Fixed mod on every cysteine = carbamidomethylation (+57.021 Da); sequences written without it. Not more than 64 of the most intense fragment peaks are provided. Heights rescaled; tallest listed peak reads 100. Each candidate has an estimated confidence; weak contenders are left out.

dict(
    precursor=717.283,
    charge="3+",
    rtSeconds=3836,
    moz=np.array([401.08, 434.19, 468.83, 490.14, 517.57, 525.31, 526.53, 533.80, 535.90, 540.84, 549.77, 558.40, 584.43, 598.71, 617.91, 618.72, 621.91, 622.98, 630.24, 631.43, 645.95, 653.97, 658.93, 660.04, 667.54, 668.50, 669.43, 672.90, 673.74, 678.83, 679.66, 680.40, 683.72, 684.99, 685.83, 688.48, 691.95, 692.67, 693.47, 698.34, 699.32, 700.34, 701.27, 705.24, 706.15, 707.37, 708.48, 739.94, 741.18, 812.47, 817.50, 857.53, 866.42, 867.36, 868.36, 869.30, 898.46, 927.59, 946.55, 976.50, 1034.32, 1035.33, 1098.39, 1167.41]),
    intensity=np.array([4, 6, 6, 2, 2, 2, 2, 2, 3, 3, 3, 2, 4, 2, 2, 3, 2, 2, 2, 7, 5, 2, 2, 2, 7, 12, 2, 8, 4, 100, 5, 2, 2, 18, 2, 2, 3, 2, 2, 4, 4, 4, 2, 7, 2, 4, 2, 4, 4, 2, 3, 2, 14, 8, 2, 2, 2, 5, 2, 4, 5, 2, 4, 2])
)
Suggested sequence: EECPRPM[Oxidation]SIS[Phospho]PPDFS[Phospho]PK [strong, 95%]
Modified residues: oxidation on M7, phosphorylation on S10 and phosphorylation on S15
Theoretical neutral mass: 2148.8299 Da
Cleavages seen: 4 of 16
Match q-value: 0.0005
From protein: Microtubule-associated protein 1B (Map1b, P14873)
Residues: 1607-1623
Precursor neutral mass: 2148.827 Da
Residues the ladder does not order: P4-I9, S10-P12, D13-K17
Marked peaks: 401.08: b_3-H2O, 468.83: y_8-H3PO4²⁺, 668.50: y_16-H2O³⁺, 672.90: y_5, 673.74: y_5 13C, 684.99: prec-H3PO4³⁺, 817.50: y_14-H3PO4²⁺, 866.42: y_14²⁺, 946.55: y_15²⁺, 1034.32: y_8, 1035.33: y_8 13C

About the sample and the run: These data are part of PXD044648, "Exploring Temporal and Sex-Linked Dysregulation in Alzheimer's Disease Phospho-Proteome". The analysed material came from Mus musculus. Conditions of this sample: material: hippocampus; time: 9 months of age; extract: TiO2-enriched phosphopeptides. For digestion, trypsin was used. Acquisition details: instrument LTQ Orbitrap Elite, fragmentation CID. Fragment tolerance: 0.5 m/z.